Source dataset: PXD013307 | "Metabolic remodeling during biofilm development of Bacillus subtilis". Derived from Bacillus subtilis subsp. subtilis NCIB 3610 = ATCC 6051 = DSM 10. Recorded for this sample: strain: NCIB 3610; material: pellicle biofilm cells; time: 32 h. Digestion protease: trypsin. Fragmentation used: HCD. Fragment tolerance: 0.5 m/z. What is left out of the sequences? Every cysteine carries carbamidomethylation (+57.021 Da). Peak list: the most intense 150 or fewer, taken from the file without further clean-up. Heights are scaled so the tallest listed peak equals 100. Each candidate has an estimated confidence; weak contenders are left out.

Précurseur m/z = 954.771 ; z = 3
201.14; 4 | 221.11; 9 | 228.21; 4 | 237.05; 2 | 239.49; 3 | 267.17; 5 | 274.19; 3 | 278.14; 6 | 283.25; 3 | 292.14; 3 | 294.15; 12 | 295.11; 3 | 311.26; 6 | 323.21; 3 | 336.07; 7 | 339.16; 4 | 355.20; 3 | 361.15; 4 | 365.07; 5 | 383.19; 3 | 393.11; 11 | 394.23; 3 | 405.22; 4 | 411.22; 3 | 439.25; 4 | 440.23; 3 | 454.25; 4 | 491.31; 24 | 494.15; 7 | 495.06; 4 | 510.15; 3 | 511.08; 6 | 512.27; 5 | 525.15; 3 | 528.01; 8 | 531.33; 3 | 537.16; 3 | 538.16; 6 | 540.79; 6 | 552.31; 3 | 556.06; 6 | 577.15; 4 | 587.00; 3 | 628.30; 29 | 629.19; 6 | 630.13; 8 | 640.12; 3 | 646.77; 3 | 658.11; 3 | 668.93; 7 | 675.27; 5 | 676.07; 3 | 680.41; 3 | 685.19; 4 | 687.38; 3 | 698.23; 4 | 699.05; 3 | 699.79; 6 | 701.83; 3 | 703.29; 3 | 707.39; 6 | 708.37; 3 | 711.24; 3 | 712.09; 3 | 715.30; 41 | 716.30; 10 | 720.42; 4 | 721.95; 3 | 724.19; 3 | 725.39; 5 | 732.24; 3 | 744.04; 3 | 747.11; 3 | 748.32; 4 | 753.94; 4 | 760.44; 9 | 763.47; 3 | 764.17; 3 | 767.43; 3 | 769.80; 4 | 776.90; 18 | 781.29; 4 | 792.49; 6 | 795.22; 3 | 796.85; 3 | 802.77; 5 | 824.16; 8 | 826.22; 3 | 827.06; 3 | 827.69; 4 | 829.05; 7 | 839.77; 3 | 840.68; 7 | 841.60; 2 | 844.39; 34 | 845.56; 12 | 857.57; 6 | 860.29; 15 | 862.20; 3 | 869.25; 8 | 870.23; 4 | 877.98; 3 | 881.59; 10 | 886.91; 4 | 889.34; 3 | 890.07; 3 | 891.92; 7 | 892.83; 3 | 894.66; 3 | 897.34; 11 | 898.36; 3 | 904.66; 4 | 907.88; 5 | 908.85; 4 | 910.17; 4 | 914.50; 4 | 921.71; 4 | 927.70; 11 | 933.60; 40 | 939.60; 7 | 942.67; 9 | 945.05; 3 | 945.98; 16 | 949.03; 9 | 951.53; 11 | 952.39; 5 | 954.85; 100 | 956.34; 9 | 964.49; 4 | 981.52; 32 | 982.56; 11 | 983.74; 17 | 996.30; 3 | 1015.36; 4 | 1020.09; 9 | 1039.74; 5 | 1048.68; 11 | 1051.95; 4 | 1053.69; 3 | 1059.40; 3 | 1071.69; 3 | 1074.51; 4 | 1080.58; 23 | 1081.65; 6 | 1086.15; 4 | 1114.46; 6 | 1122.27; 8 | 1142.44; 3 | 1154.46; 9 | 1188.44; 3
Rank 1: GYGDYFGHSTGHGLGM(+15.99)EVHESPGLSVR
Estimated confidence: 0.99
PTMs: oxidation on M16; Molecular formula: C124H180N36O41S; Intensity explained: 35%; Cleavages seen: 19 of 26; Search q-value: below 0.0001; From protein: Uncharacterized peptidase YqhT (yqhT, P54518); Protein's organism: Bacillus subtilis; Neutral mass: 2861.291 Da; Order not fixed by the main ion series: G1-Y2, Y5-F6, S9-G11, M16-E17, G23-L24, V26-R27
Fragment ions:
221.11,b2
274.19,y2
278.14,b3
361.15,y3
393.11,b4
394.23,b4 iso1
491.31,y9²⁺
531.33,y5
538.16,b5-H2O
628.30,y6
629.19,y6 iso1
668.93,b13²⁺
675.27,a6
685.19,b6-H2O
703.29,b6
707.39,y13²⁺
715.30,y7
716.30,y7 iso1
725.39,b14²⁺
753.94,b15²⁺
792.49,y15²⁺
844.39,y8
845.56,y8 iso1
891.92,b17²⁺
897.34,b8
898.36,b8 iso1
964.49,y9-NH3
981.52,y9
982.56,y9 iso1
983.74,y19²⁺
1051.95,y20²⁺
1074.51,b20²⁺
1080.58,y10
1081.65,y10 iso1
1114.46,a11
1142.44,b11